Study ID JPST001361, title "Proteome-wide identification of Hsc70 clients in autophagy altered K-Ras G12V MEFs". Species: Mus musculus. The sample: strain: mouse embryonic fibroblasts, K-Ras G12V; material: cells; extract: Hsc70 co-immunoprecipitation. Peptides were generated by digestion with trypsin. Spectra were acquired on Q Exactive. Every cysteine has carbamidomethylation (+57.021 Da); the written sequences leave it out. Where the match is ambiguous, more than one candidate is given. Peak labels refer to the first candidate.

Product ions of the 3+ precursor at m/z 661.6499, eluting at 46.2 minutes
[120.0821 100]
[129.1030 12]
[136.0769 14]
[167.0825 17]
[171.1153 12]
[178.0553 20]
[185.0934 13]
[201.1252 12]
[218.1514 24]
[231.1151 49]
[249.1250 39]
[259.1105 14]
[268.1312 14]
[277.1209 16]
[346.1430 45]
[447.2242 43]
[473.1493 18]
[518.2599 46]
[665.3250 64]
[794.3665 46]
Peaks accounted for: 218.1514 = y2, 447.2242 = y5, 518.2599 = y6, 665.3250 = y7, 794.3665 = y8, 277.1209 = b2, 129.1030 = y1-18, 201.1252 = y2-17, 259.1105 = b2-18, 346.1430 = b3-18, 249.1250 = a2, 167.0825 = internal-PS-18, 185.0934 = internal-PS, 120.0821 = immonium F
Sequence: EFSAPSTPTGTLEFAGGDAK
Confidence in the match: 90%
Also possible: n/a
Modified residues: none | Calculated mass: 1981.9269 Da | Mass error: +0.5 ppm | Bond coverage: 6 of 19 | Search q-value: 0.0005 | From protein: AHNAK nucleoprotein (Ahnak, E9Q616) | Position in protein: 5561-5580 | Neutral mass: 1981.928 Da